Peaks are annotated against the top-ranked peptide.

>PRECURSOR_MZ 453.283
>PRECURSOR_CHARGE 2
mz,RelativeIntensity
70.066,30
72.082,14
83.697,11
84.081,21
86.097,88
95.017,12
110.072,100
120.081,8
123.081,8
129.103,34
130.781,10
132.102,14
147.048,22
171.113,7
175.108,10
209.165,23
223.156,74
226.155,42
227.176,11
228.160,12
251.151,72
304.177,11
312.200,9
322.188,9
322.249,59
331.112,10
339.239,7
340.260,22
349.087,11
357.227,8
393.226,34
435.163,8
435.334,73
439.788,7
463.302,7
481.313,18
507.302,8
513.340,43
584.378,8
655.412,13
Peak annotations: 70.07 [Imm-P], 72.08 [Imm-V], 84.08 [Imm-K-NH3], 86.10 [Imm-L/I], 110.07 [Imm-H], 171.11 [LG internal], 175.11 [y2], 223.16 [a2], 226.16 [PK internal], 251.15 [b2], 304.18 [b3-H2O], 322.19 [b3], 339.24 [PKL internal], 357.23 [b7-H2O++], 393.23 [b4], 513.34 [y5], 584.38 [y6], 655.41 [y7]
Putative IDs: {"HLAAPKLGV": "99%"}
Modified residues: none | Explained intensity: 60% | Bond coverage: 4 of 8 | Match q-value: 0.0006 | Precursor neutral mass: 904.551 Da | Order not shown by the fragments: H1-L2, P5-L7, G8-V9

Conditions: The specimen is from Homo sapiens. Experimental condition: material: leukemic blasts; clinical group: acute myeloid leukemia; extract: MHC class I peptides. Measurement was carried out with no protease digestion. Recorded on Q Exactive HF.